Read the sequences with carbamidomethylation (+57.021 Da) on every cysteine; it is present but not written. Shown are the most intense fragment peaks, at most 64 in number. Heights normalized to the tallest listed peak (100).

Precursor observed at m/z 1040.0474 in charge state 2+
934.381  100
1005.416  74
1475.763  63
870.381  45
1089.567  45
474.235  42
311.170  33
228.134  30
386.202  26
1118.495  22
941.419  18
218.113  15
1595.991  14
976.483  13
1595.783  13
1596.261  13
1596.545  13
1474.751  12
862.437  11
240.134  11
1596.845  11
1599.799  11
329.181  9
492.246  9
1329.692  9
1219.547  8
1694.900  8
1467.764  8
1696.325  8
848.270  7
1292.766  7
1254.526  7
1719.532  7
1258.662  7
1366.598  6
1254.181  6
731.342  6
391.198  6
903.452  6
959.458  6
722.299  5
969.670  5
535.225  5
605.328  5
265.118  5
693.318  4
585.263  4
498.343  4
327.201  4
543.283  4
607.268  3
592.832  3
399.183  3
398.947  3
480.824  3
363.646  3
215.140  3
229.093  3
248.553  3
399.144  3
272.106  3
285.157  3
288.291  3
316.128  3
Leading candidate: NITYIPDGQHTLLNLPAAQ (90%)
Modified residues: none; Molecular formula: C93H147N25O29; Precursor mass error: +0.3 ppm; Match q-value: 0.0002; Protein's organism: Schistosoma mansoni; Precursor neutral mass: 2078.080 Da
Identified fragments:
934.381  100 [?]
1005.416  74 [?]
1475.763  63 [?]
870.381  45 [?]
1089.567  45 [?]
474.235  42 [b4-H2O]
311.170  33 [b3-H2O]
228.134  30 [b2]
386.202  26 [y4]
1118.495  22 [?]
941.419  18 [?]
218.113  15 [y2]
1595.991  14 [?]
976.483  13 [?]
1595.783  13 [?]
1596.261  13 [?]
1596.545  13 [?]
1474.751  12 [y14]
862.437  11 [?]
240.134  11 [internal PAA]
1596.845  11 [?]
1599.799  11 [?]
329.181  9 [b3]
492.246  9 [b4]
1329.692  9 [?]
1219.547  8 [?]
1694.900  8 [?]
1467.764  8 [?]
1696.325  8 [?]
848.270  7 [?]
1292.766  7 [?]
1254.526  7 [?]
1719.532  7 [?]
1258.662  7 [?]
1366.598  6 [?]
1254.181  6 [?]
731.342  6 [?]
391.198  6 [?]
903.452  6 [?]
959.458  6 [?]
722.299  5 [?]
969.670  5 [?]
535.225  5 [internal PDGQH]
605.328  5 [b5]
265.118  5 [?]
693.318  4 [?]
585.263  4 [?]
498.343  4 [?]
327.201  4 [?]
543.283  4 [?]
607.268  3 [?]
592.832  3 [?]
399.183  3 [?]
398.947  3 [?]
480.824  3 [?]
363.646  3 [?]
215.140  3 [?]
229.093  3 [?]
248.553  3 [?]
399.144  3 [?]
272.106  3 [?]
285.157  3 [?]
288.291  3 [?]
316.128  3 [?]
Probably mixed in: NNDDDQYIWESSAGGTFTIAPDDSEM[Oxidation]PK (3+), giving 229.093: b2; 391.198: y3; 722.299: y6; 934.381: y8; 1005.416: y9; 1118.495: y10; 1219.547: y11

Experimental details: The origin of the sample is Schistosoma mansoni. The sample: material: esophageal fragment of adult worm; time: adult, 45 days after mouse infection. The enzyme used for digestion was trypsin. The mass spectrometer was Q Exactive HF.